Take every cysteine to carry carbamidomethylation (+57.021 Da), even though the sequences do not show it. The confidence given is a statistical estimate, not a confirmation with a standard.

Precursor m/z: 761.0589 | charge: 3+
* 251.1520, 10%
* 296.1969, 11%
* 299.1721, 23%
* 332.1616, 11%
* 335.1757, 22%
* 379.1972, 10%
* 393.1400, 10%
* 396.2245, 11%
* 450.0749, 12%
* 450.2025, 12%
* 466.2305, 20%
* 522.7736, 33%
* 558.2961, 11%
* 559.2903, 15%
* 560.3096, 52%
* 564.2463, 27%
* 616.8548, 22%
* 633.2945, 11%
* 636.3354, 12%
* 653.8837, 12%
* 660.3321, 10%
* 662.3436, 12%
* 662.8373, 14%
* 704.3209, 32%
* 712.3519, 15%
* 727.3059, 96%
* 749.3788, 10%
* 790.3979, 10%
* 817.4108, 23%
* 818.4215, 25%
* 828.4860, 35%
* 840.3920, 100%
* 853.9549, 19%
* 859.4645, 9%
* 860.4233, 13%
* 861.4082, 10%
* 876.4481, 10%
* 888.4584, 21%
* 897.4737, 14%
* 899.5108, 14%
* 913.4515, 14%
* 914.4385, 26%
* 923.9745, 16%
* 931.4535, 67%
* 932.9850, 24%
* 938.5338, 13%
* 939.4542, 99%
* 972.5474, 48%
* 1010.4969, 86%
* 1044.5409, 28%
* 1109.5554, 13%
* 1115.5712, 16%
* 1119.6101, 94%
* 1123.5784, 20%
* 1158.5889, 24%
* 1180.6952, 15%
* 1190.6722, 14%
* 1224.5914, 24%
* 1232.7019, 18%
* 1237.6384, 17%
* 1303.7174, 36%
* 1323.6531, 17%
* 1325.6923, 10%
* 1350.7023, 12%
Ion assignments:
335.1757,y3 +MGK
450.2025,y4 +D
564.2463,y5 +N
727.3059,y6 +Y
840.3920,y7 +I
939.4542,y8 +V
1010.4969,y9 +A
1123.5784,y10 +L
1237.6384,y11 +N
1350.7023,y12 +L
396.2245,b4
559.2903,b5 +Y
660.3321,b6 +T
860.4233,b8 +EA
931.4535,b9 +A
1044.5409,b10 +L
1158.5889,b11 +N
379.1972,b4-NH3
913.4515,b9-H2O
914.4385,b9-NH3
1325.6923,b13-NH3
299.1721,int ALN
332.1616,int PAY
393.1400,int YND
Best candidate: LNPAYTEAALNLAVIYNDMGK [confident, 99%]
Theoretical neutral mass: 2280.1460 Da
Precursor mass error: +3.9 ppm
From protein: Tetratricopeptide repeat protein (BHS09_09520, A0A4Y6CXD6)
Protein positions: 68-88
Protein's organism: Myxococcus xanthus
Precursor neutral mass: 2280.155 Da
Residues whose order the peaks leave open: L1-A4, E7-A8, M19-K21

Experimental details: The biological material was derived from Myxococcus xanthus. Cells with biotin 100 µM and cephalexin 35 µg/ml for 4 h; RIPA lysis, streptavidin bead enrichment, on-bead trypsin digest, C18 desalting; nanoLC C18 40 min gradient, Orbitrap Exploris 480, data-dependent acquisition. Recorded for this sample: material: cells; treatment: biotin 100 µM and cephalexin 35 µg/ml; time: 4 h; medium: 1% CTT liquid medium; extract: streptavidin enrichment of biotinylated proteins, on-bead tryptic digest. The digest was prepared with trypsin. Spectra were acquired by HCD fragmentation; the instrument was Orbitrap Exploris 480.